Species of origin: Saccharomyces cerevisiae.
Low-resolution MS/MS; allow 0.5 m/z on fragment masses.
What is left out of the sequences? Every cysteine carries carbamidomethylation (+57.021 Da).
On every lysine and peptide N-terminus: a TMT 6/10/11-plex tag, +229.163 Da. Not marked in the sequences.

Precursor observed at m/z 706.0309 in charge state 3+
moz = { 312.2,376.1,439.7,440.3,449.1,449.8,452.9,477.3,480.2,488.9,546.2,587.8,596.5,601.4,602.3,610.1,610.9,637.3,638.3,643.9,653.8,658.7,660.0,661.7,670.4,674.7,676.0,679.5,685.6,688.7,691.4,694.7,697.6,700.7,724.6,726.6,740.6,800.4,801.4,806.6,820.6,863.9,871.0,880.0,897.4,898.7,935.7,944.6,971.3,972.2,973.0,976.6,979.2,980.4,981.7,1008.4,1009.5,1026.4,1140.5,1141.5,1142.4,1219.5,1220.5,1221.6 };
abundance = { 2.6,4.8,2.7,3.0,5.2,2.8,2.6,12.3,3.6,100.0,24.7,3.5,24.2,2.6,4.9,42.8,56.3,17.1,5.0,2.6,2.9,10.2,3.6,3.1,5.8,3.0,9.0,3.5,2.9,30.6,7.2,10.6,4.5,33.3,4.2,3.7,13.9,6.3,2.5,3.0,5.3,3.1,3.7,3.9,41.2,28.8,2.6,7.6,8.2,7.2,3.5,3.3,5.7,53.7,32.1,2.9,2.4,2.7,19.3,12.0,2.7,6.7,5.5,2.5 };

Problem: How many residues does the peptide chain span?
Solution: Residues: 11.

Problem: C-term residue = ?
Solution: Lysine, K.

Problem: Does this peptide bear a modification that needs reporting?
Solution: The answer is no.

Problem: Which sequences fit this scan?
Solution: CKNDNEPYCTK, 99%

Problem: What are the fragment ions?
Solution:
488.9 b4++
610.1 b6++
897.4 y5+
546.2 b5++
1140.5 y7+
637.3 y3+
740.6 b8++
477.3 y2+
1141.5 y7+ isotope
658.7 b7++
1219.5 b6+
800.4 y4+
1220.5 b6+ isotope
449.1 y5++
638.3 y3+ isotope
871.0 b10++
976.6 b4+
863.9 y10++
1008.4 y6-H2O+
1026.4 y6+
801.4 y4+ isotope
1009.5 y6-H2O+ isotope